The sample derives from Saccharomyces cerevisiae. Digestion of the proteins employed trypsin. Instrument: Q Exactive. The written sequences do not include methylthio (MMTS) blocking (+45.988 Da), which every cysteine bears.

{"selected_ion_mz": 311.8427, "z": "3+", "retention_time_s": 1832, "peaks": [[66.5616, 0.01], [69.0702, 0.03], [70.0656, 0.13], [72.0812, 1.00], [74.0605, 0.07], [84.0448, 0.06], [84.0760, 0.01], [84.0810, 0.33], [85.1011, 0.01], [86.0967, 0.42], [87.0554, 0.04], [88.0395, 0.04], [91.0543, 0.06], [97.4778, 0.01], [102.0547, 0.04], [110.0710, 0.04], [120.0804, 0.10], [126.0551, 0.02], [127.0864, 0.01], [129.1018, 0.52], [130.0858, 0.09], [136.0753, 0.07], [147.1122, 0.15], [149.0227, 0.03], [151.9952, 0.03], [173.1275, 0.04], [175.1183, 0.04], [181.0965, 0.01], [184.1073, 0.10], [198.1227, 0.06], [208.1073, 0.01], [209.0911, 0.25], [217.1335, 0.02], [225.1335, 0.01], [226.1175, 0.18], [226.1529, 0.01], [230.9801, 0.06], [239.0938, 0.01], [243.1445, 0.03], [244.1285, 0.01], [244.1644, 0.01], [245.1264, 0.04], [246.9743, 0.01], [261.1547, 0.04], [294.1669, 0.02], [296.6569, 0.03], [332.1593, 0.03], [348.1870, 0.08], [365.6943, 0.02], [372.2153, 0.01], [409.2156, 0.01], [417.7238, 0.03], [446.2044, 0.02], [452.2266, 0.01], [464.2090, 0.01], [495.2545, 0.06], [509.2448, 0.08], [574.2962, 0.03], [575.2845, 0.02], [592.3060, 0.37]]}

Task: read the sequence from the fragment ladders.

The 3+ precursor at m/z 311.8427 corresponds to a neutral mass of 932.506 Da.

From the C-terminus, the y series, with water plus one proton (19.018) as its origin:
y1 147.1122: +128.0944 = K
y2 261.1547: +114.0425 = N
y3 348.1870: +87.0323 = S
y4 495.2545: +147.0675 = F
y5 592.3060: +97.0515 = P
Taking the last y ion from MH+ leaves 341.21 = an unresolved gap

Result: [gap 341.21]PFSNK, incomplete where a mass is shown.

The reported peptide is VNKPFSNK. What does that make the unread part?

- VNK: calculated 341.206, observed 341.21
The whole peptide comes to 932.508 Da, against 932.506 measured.

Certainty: very strong
Peak assignments: 72.0812 is imm V, 129.1018 is y1-H2O+, 592.3060 is y5+, 84.0810 is imm K-NH3, 147.1122 is y1+, 70.0656 is imm P, 120.0804 is imm F, 130.0858 is y1-NH3+, 348.1870 is y3+, 74.0605 is y1++, 495.2545 is y4+, 261.1547 is y2+, 87.0554 is imm N, 245.1264 is PF internal, 332.1593 is PFS internal, 574.2962 is y5-H2O+, 417.7238 is y7++, 243.1445 is y2-H2O+, 296.6569 is y5++, 446.2044 is PFSN internal, 575.2845 is y5-NH3+, 217.1335 is PF-CO internal, 244.1285 is y2-NH3+, 409.2156 is y7-NH3++, 226.1529 is KP internal